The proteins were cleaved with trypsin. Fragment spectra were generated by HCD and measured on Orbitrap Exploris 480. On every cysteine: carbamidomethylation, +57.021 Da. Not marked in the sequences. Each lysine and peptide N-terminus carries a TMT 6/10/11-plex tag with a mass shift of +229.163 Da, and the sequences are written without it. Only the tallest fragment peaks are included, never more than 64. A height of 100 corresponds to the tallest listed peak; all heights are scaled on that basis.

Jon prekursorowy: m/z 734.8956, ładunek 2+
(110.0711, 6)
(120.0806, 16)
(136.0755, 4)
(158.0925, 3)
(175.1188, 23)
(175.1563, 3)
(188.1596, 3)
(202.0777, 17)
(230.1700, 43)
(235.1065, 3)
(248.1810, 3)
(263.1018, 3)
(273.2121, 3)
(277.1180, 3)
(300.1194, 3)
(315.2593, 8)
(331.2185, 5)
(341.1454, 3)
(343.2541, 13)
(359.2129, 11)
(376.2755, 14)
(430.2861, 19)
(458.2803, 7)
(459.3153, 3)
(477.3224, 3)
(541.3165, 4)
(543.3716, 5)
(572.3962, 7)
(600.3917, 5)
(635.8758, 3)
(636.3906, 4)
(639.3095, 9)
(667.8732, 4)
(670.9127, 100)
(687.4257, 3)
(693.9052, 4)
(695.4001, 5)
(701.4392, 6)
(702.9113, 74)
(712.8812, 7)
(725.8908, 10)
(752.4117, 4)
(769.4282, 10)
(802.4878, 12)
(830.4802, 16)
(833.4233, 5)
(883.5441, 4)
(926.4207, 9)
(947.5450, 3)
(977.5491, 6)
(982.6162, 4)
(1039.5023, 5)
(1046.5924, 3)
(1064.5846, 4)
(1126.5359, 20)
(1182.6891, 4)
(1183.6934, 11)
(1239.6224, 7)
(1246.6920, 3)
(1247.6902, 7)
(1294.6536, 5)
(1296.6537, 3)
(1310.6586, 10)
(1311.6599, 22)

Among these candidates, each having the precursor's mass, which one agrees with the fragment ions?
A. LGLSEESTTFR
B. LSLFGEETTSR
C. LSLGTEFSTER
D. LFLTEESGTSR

C, peptide LSLGTEFSTER.

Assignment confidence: 0.99
Fragment assignments:
ion	m/z
whole tag	230.17
y(1)	175.12
y(10)	1126.54
b(2)	430.29
immonium F	120.08
b(6)	830.48
b(1)	343.25
a(6)	802.49
prec-H2O^2+	725.89
y(8)	926.42
y(5)	639.31
a(1)	315.26
a(4)	572.40
b(5)	701.44
b(7)	977.55
y(9)	1039.50
b(3)	543.37
b(4)	600.39
b(8)	1064.58
y(1)-NH3	158.09